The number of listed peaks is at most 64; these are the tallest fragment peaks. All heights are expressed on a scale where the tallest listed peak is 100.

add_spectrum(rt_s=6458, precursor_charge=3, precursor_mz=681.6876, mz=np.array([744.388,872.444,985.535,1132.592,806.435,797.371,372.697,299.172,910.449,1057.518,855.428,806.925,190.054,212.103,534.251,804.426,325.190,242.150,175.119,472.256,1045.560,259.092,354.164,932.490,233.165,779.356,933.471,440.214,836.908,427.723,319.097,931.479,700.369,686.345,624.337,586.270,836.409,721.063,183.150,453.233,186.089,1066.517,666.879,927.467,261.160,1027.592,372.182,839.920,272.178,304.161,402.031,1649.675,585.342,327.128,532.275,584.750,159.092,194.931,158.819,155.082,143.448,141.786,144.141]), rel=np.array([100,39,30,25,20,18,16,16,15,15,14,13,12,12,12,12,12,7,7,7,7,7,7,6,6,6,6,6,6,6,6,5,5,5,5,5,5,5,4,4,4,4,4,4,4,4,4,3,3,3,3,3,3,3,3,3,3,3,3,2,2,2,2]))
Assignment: EELVDPNIFIQPITEER selected as M+1
Conf.: 0.90
Molecular formula: C91H144N22O31 | Intensity explained: 64% | Protein match: Chromodomain-helicase-DNA-binding protein 9 (CHD9, Q3L8U1) | Protein's organism: Homo sapiens | Observed mass: 2042.041 Da (M+1 peak)
What each peak is: 175.119 -> y_1 | 304.161 -> y_2 | 534.251 -> y_4 | 744.388 -> y_6 | 372.697 -> y_6^2 | 872.444 -> y_7 | 985.535 -> y_8 | 1132.592 -> y_9 | 259.092 -> b_2 | 586.270 -> b_5 | 797.371 -> b_7 | 910.449 -> b_8 | 1057.518 -> b_9 | 855.428 -> y_7-17 | 427.723 -> y_7-18^2 | 354.164 -> b_3-18 | 453.233 -> b_4-18 | 779.356 -> b_7-18 | 212.103 -> internal PN | 233.165 -> internal IF-28 | 242.150 -> internal IQ | 261.160 -> internal IF | 327.128 -> internal DPN | 440.214 -> internal DPNI | 472.256 -> internal PNIF | 585.342 -> internal PNIFI

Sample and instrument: The sample comes from Homo sapiens. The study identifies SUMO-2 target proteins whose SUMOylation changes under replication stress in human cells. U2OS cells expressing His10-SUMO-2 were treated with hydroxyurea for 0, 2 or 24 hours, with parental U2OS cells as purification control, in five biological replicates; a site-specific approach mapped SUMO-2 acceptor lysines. Recorded for this sample: strain: U2OS; treatment: hydroxyurea; time: 24 h; extract: His10-SUMO-2 conjugate purification (denaturing). Protease for the digest: trypsin. How were the ions fragmented? By HCD.